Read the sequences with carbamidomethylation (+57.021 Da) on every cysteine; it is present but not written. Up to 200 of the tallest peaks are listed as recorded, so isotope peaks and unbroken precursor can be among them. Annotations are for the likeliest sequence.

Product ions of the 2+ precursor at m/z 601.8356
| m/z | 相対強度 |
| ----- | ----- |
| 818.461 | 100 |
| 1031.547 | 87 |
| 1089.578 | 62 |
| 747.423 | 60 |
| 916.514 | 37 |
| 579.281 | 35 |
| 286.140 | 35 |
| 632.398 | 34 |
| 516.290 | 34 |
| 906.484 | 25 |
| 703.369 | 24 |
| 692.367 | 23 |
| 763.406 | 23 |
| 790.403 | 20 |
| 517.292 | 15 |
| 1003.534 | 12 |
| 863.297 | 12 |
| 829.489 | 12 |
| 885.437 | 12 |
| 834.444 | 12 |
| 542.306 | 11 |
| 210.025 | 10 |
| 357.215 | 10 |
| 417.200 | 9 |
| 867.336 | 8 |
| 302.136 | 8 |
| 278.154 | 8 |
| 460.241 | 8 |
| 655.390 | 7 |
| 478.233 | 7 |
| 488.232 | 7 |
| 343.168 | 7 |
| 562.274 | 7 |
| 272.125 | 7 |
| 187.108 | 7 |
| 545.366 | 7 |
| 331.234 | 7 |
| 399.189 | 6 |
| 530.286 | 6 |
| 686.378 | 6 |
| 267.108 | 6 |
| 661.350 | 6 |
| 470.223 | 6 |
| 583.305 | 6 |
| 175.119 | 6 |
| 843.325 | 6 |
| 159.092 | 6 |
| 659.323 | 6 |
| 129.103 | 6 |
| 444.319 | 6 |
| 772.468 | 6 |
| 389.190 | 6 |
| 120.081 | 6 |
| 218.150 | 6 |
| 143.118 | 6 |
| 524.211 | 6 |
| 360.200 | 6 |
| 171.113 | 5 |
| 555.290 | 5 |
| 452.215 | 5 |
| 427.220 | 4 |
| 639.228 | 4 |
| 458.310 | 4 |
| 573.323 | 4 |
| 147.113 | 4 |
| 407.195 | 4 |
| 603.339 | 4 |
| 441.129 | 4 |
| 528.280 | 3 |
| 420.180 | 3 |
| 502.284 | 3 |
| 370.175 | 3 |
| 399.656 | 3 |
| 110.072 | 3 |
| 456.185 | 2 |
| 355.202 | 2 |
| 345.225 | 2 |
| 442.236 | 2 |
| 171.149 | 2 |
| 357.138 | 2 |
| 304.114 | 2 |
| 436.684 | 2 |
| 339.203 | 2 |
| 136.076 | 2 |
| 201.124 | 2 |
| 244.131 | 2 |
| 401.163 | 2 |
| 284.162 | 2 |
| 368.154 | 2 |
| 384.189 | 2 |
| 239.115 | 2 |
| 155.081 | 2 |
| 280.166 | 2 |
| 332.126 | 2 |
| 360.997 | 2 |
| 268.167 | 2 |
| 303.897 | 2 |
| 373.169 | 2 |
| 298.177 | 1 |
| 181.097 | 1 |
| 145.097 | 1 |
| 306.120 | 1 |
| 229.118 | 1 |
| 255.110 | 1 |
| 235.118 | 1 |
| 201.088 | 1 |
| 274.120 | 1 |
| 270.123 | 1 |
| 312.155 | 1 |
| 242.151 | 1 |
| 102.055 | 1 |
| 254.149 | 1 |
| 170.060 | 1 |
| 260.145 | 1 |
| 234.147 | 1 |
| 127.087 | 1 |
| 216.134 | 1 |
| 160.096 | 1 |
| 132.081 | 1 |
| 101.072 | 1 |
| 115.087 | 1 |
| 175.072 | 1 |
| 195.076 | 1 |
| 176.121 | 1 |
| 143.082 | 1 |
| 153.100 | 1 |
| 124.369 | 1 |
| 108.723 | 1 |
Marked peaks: y1 +K (147.11) | y2 +A (218.15) | y3 +I (331.23) | y4 +L (444.32) | y5 +T (545.37) | y6 +S (632.40) | y7 +N[Deamidated] (747.42) | y8 +A (818.46) | y11 +GDV (1089.58) | b2 +IG (171.11) | b3 +D (286.14) | y1-H2O (129.10) | y2-NH3 (201.12) | b2-H2O (153.10) | a2 (143.12) | GDV internal (272.13) | N[Deamidated]ST internal (304.11) | VAN[Deamidated]S internal (373.17) | N[Deamidated]STL internal (417.20)
Proposed peptides:
1. IGDVAN[Deamidated]STLIAK (0.99)
PTMs: deamidation on N6 | Error: +1.0 ppm | Precursor neutral mass: 1201.657 Da | Residues the ladder does not order: none

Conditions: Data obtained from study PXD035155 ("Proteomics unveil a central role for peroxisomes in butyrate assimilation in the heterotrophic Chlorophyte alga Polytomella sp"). The sample derives from Polytomella sp. SAG 198.80. The sample: strain: SAG 198.80; material: cells; medium: HAP medium with acetate (1 gC/L); time: exponential growth phase. Peptides were produced with trypsin as the protease. Measured on Q Exactive HF.